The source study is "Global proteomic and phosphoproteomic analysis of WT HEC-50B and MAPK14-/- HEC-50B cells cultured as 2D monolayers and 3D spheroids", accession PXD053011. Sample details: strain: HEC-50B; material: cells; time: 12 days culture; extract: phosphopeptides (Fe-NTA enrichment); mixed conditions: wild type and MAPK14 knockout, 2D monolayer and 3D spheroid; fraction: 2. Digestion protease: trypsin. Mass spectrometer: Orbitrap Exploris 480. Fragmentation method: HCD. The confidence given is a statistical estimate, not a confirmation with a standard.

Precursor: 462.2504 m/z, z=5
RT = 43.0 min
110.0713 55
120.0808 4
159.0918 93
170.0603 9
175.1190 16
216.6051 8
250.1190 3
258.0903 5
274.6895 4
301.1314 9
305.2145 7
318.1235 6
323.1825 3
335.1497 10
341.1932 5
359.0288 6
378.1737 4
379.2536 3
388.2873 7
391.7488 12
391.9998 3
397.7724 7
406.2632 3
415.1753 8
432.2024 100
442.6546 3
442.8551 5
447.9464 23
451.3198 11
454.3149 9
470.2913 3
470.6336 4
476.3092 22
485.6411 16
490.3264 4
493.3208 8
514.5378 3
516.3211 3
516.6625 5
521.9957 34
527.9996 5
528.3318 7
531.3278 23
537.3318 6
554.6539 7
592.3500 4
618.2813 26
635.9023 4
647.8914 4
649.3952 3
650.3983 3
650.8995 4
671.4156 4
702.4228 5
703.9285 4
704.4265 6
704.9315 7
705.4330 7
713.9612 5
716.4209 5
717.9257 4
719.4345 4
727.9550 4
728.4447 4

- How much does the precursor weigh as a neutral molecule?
  Neutral mass = 5 × (m/z − 1.00728) = 2306.216 Da.

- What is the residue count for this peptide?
  Length: 12 residues.

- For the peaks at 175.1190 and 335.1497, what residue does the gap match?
  The spacing of 160.0307 matches cysteine (C) with carbamidomethylation, whose residue mass is 160.0306.

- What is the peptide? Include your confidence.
  (tmtpro)-K(tmtpro)IERHS(ph)IHWPC(cam)R
Chance of being right: 99%
Runners-up: none

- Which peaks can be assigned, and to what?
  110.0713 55 [immonium H]
120.0808 4 [?]
159.0918 93 [immonium W]
170.0603 9 [?]
175.1190 16 [y1]
216.6051 8 [y3++]
250.1190 3 [?]
258.0903 5 [internal PC(cam)]
274.6895 4 [?]
301.1314 9 [y4-NH3++]
305.2145 7 [cleaved tag]
318.1235 6 [y2-NH3]
323.1825 3 [?]
335.1497 10 [y2]
341.1932 5 [?]
359.0288 6 [?]
378.1737 4 [y5++]
379.2536 3 [b4+++]
388.2873 7 [?]
391.7488 12 [?]
391.9998 3 [?]
397.7724 7 [?]
406.2632 3 [?]
415.1753 8 [y3-NH3]
432.2024 100 [y3]
442.6546 3 [precursor-H3PO4^5]
442.8551 5 [precursor-H3PO4^5 isotope]
447.9464 23 [?]
451.3198 11 [?]
454.3149 9 [?]
470.2913 3 [?]
470.6336 4 [?]
476.3092 22 [?]
485.6411 16 [?]
490.3264 4 [b3++]
493.3208 8 [?]
514.5378 3 [?]
516.3211 3 [?]
516.6625 5 [?]
521.9957 34 [?]
527.9996 5 [?]
528.3318 7 [?]
531.3278 23 [?]
537.3318 6 [?]
554.6539 7 [?]
592.3500 4 [?]
618.2813 26 [y4]
635.9023 4 [?]
647.8914 4 [?]
649.3952 3 [?]
650.3983 3 [?]
650.8995 4 [?]
671.4156 4 [b6-H3PO4++]
702.4228 5 [?]
703.9285 4 [?]
704.4265 6 [?]
704.9315 7 [?]
705.4330 7 [?]
713.9612 5 [?]
716.4209 5 [?]
717.9257 4 [?]
719.4345 4 [?]
727.9550 4 [b7-H3PO4++]
728.4447 4 [?]

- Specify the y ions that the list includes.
  y1, y2, y3, y4 and y5.